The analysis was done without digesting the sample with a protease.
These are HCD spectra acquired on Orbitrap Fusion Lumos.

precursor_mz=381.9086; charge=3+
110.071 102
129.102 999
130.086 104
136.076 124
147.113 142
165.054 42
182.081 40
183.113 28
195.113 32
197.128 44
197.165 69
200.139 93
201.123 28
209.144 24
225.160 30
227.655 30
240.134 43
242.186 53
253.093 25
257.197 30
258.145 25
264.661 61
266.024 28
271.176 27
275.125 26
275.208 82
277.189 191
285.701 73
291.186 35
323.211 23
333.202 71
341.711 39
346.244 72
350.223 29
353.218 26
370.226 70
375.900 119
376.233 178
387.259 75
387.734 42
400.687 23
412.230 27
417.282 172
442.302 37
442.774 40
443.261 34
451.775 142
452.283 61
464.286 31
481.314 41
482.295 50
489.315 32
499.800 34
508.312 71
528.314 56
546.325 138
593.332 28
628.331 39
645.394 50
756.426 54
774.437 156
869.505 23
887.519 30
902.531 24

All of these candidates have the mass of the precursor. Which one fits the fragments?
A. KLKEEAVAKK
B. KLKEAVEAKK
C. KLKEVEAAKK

The answer is C. Count the b and y ions that match: 10 for A, 10 for B and 12 for C.

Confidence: 99%
Fragment ions: y(1) (147.113), y(2) (275.208), y(3) (346.244), y(4) (417.282), y(4)++ (209.144), y(5) (546.325), y(6) (645.394), y(7) (774.437), y(8) (902.531), y(9)++ (508.312), b(2) (242.186), b(8) (869.505), y(1)-H2O (129.102), y(1)-NH3 (130.086), y(2)-H2O (257.197), y(5)-H2O (528.314), y(5)-H2O++ (264.661), y(7)-H2O (756.426), y(9)-NH3++ (499.800), b(2)-NH3 (225.160), b(4)-H2O (481.314), b(4)-NH3 (482.295), b(5)-NH3++ (291.186), precursor-H2O+++ (375.900), precursor-NH3+++ (376.233), internal AK (200.139), internal KE-H2O (240.134), internal KE (258.145), internal AAK (271.176)